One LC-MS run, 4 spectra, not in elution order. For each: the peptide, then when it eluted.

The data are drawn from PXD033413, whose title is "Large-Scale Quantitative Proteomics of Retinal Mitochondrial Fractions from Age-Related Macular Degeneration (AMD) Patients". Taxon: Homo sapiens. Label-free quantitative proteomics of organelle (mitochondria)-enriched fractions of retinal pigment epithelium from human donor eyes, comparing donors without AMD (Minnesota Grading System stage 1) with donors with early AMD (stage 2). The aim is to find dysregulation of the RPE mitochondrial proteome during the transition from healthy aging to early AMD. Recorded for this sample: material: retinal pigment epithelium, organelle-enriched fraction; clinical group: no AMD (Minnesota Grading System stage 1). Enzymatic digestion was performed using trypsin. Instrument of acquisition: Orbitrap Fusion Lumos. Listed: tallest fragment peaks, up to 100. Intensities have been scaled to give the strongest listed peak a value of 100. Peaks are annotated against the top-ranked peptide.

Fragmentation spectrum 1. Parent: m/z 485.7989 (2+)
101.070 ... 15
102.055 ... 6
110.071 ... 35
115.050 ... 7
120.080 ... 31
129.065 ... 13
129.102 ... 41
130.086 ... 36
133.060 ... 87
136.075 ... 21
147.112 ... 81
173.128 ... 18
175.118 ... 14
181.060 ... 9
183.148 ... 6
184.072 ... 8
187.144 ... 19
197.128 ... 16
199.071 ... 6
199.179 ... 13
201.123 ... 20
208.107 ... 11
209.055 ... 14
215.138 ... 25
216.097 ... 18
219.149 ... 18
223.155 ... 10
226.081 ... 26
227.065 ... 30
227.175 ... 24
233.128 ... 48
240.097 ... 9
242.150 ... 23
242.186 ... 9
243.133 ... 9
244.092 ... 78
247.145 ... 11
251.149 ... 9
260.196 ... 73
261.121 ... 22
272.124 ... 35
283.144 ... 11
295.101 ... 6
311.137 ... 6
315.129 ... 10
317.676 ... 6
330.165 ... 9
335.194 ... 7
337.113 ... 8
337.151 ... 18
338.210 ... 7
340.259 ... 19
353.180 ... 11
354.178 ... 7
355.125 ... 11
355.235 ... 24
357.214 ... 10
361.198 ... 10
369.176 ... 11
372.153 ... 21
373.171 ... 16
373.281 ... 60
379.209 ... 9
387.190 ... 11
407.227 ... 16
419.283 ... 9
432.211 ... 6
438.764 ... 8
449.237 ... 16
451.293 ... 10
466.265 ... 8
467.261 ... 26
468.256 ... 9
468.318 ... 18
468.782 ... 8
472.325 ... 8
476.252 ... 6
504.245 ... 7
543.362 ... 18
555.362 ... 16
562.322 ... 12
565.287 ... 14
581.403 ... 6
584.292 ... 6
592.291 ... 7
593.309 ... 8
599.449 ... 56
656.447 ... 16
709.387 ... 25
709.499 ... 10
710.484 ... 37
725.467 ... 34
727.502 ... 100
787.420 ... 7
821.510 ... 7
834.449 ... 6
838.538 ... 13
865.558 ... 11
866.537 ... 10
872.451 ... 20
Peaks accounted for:
- y1, 147.112
- y2, 260.196
- y3, 373.281
- y5, 599.449
- y6, 727.502
- b2, 244.092
- b3, 372.153
- y1-H2O, 129.102
- y1-NH3, 130.086
- y2-H2O, 242.186
- y6-NH3, 710.484
- y7-NH3, 838.538
- b2-H2O, 226.081
- b2-NH3, 227.065
- b3-NH3, 355.125
- a2, 216.097
- int LLL, 340.259
- int QLL, 355.235
- int QLLL, 468.318
- imm Q, 101.070
Possible identities: {"DQQLLLLK": 0.99}
RT (min): 78.6

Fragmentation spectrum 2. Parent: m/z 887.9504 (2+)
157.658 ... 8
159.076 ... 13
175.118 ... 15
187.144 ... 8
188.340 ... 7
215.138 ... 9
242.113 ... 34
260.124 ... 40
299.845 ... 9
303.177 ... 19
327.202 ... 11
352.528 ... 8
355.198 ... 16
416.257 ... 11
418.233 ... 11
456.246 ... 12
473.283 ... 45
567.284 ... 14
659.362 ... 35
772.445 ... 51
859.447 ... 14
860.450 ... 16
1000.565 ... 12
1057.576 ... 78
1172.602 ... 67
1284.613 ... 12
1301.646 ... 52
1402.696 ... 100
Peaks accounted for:
- y1, 175.118
- y2, 303.177
- y3, 416.257
- y4, 473.283
- y5, 659.362
- y6, 772.445
- y8, 1000.565
- y9, 1057.576
- y10, 1172.602
- y11, 1301.646
- y12, 1402.696
- b2, 159.076
- b3, 260.124
- b3-H2O, 242.113
- b4-H2O, 355.198
- b5-H2O, 456.246
- b12-H2O, 1284.613
- int TL-CO, 187.144
- int TL, 215.138
Possible identities: {"TGTLTEDGLDLWGIQR": 0.99}
RT (min): 115.2

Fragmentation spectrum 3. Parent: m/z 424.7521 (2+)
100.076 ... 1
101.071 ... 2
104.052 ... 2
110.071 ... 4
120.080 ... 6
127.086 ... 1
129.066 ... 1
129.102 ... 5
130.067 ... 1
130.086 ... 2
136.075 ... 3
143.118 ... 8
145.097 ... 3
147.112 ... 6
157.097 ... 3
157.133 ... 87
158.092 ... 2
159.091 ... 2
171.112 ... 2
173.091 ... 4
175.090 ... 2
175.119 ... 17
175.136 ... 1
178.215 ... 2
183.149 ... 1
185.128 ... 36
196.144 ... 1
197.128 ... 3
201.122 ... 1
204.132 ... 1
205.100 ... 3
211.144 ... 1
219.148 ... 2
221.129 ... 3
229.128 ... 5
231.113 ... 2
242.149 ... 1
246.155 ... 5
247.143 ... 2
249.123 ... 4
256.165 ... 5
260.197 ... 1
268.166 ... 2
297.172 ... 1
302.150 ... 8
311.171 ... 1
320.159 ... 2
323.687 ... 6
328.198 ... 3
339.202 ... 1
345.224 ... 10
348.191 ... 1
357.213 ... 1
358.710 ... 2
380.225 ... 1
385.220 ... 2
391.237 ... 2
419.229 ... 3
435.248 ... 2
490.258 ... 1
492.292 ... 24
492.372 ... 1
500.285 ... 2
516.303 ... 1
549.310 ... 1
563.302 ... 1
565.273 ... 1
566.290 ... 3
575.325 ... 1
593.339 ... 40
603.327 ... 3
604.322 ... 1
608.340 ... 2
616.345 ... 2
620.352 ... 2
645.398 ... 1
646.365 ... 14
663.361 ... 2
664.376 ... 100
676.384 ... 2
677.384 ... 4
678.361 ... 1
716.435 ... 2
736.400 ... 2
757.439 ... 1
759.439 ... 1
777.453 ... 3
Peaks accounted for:
- y1, 175.119
- y2, 246.155
- y3, 345.224
- y4, 492.292
- y5, 593.339
- y5 2+, 297.172
- y6, 664.376
- y7, 777.453
- b2, 185.128
- b3, 256.165
- b4, 357.213
- y1-NH3, 158.092
- y2-NH3, 229.128
- y3-NH3, 328.198
- y5-H2O, 575.325
- y6-H2O, 646.365
- y6-H2O 2+, 323.687
- y7-H2O 2+, 380.225
- b4-H2O, 339.202
- a2, 157.133
- int VA-CO, 143.118
- int AT-CO, 145.097
- int VA, 171.112
- int AT, 173.091
- int FV-CO, 219.148
- int TF-CO, 221.129
- int TF-H2O, 231.113
- int FV, 247.143
- int TF, 249.123
- int ATF-H2O, 302.150
- int ATF, 320.159
- int TFV, 348.191
- int ATFV, 419.229
- imm F, 120.080
Possible identities: {"ALATFVAR": 0.99}
RT (min): 45.5

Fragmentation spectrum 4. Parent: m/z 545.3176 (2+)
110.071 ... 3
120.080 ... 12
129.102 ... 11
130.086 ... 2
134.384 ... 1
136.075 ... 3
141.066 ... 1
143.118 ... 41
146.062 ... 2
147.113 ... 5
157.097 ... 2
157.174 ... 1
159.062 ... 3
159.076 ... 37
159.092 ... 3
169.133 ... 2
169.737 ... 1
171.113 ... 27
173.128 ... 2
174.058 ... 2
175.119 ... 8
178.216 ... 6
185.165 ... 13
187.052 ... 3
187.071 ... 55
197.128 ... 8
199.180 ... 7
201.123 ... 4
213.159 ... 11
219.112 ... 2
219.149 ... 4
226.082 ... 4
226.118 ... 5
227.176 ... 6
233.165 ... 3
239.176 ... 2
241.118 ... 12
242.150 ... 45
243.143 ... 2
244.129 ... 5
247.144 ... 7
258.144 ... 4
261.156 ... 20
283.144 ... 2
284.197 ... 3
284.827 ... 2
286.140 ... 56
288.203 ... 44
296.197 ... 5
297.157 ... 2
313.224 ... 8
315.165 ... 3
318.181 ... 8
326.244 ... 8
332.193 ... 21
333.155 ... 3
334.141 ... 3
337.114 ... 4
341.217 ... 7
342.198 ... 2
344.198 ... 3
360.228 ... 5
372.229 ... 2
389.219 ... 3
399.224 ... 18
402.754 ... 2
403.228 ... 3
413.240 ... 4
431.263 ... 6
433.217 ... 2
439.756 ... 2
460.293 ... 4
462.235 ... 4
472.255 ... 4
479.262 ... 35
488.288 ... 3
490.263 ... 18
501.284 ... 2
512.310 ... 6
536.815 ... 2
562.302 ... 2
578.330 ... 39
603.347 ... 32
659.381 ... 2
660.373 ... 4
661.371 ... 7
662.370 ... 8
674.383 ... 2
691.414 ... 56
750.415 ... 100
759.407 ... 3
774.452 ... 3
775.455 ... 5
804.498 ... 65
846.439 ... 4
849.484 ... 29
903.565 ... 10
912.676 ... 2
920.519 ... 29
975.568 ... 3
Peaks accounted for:
- y1, 147.113
- y2, 261.156
- y3, 332.193
- y4, 479.262
- y5, 578.330
- y6, 691.414
- y7, 804.498
- y7 2+, 402.754
- y8, 903.565
- b2, 187.071
- b3, 286.140
- b4, 399.224
- b5, 512.310
- y1-H2O, 129.102
- y1-NH3, 130.086
- y2-H2O, 243.143
- y2-NH3, 244.129
- y3-NH3, 315.165
- y4-NH3, 462.235
- y6-NH3, 674.383
- a2, 159.076
- a3, 258.144
- int VL-CO, 185.165
- int LL-CO, 199.180
- int VL, 213.159
- int FA, 219.112
- int VF-CO, 219.149
- int LL, 227.176
- int VF, 247.144
- int AVL, 284.197
- int VFA, 318.181
- int VLL, 326.244
- int FAN, 333.155
- int LVF, 360.228
- int LVFA, 431.263
- imm F, 120.080
Possible identities: {"DAVLLVFANK": 0.99}
Probable second peptide in the scan: GLAVFISDIR, charge 2, m/z 545.82; its peaks: b2 171.113, y1 175.119, b3 242.150, y2 288.203, b4 341.217, y3 403.228, b5 488.288, y4 490.263, y5 603.347, y6 750.415, y7 849.484, y8 920.519
RT (min): 103.2